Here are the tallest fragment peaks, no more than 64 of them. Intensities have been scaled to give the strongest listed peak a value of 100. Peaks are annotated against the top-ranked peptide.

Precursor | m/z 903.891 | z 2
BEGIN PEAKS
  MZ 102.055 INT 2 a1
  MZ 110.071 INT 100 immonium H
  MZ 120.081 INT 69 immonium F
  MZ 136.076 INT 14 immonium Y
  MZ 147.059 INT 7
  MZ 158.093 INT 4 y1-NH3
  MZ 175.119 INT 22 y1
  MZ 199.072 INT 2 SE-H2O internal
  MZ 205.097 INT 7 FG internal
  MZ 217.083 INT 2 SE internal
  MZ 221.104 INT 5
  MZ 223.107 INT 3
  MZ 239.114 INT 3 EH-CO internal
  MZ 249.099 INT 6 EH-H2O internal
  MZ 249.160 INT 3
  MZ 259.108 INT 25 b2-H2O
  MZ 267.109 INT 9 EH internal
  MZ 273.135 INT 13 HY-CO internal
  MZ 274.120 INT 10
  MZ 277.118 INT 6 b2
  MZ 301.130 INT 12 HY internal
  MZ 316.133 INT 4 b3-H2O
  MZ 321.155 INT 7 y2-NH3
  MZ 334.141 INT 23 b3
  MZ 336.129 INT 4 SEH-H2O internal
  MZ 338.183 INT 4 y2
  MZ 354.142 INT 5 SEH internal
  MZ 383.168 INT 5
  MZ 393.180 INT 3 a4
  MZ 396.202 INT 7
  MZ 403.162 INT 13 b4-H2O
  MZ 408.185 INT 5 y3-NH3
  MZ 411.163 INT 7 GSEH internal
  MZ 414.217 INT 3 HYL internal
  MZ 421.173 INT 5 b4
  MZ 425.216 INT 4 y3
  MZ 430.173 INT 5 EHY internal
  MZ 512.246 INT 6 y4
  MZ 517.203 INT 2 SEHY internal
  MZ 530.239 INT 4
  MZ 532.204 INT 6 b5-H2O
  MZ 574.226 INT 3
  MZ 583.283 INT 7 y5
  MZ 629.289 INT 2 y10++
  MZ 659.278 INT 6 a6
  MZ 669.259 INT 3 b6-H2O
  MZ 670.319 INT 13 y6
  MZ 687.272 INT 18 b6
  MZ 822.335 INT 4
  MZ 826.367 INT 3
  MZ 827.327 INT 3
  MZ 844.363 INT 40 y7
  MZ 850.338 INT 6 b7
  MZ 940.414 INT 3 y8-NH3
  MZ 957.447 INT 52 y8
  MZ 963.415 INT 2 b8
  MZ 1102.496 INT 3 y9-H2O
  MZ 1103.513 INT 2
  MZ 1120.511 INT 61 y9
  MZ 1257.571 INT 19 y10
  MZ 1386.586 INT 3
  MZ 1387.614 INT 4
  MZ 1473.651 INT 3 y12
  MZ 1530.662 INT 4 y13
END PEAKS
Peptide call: (+42.01)-SFGSEHYLC(+71.04)SASSYR
Probability: 99%
PTMs: acetylation on the N-terminus and propionamide on C9
Chemical formula: C78H111N21O27S
Theoretical neutral mass: 1805.7679 Da
Share of listed intensity explained: 91%
Bond coverage: 13 of 14
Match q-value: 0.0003
Protein match: Alpha-internexin (Ina, P46660)
Neutral mass: 1805.767 Da

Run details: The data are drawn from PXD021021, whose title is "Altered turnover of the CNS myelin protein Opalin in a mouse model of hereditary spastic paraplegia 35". Organism: Mus musculus. Conditions of this sample: material: brain myelin; mixed conditions: wild type and FA2H knockout at 6, 13 and 17 months. The protease used was trypsin. Acquisition was done on LTQ Orbitrap Velos. Processing: isotope clusters collapsed and converted to charge 1; other peaks left as measured.